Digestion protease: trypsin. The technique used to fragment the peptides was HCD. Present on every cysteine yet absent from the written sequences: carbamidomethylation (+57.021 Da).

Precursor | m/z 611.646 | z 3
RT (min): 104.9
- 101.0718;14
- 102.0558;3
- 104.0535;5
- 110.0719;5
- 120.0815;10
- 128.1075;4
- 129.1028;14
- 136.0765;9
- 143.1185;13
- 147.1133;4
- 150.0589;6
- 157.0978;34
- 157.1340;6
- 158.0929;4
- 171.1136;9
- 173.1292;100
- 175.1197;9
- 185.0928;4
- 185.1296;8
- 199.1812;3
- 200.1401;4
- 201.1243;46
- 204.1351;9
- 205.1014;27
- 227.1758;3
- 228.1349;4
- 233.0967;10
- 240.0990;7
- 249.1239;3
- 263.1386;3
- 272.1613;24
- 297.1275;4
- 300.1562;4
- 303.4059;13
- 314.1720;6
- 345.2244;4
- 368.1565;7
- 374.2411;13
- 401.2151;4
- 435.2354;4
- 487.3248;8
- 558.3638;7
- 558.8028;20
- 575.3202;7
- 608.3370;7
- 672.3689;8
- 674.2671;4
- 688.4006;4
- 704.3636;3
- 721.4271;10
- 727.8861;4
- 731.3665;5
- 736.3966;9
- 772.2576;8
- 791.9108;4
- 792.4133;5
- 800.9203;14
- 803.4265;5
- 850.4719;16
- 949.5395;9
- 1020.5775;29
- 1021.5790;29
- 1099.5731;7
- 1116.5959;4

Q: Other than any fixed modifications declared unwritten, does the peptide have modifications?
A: No.

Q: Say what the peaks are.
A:
m/z 175.12: y1
m/z 435.24: y3
m/z 1116.60: y8
m/z 558.80: y8^2
m/z 608.34: y9^2
m/z 672.37: y10^2
m/z 736.40: y11^2
m/z 800.92: y12^2
m/z 233.10: b2
m/z 158.09: y1-NH3
m/z 1099.57: y8-NH3
m/z 727.89: y11-NH3^2
m/z 791.91: y12-H2O^2
m/z 792.41: y12-NH3^2
m/z 205.10: a2
m/z 101.07: imm(Q)
m/z 102.06: imm(E)
m/z 104.05: imm(M)
m/z 136.08: imm(Y)

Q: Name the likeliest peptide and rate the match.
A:
#1 TMEQQVPWELRPYR | 99%

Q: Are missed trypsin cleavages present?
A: No.

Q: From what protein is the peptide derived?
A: NADH dehydrogenase [ubiquinone] 1 alpha subcomplex subunit 9, mitochondrial (CG6020-RA, A0A024E3A5), residues 372 to 385 (not unique: other genes encoding it, 2).

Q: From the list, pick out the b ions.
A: b2.

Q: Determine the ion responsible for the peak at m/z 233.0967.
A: The m/z 233.0967 peak is b2, meaning the first 2 residues (TM), charge 1+.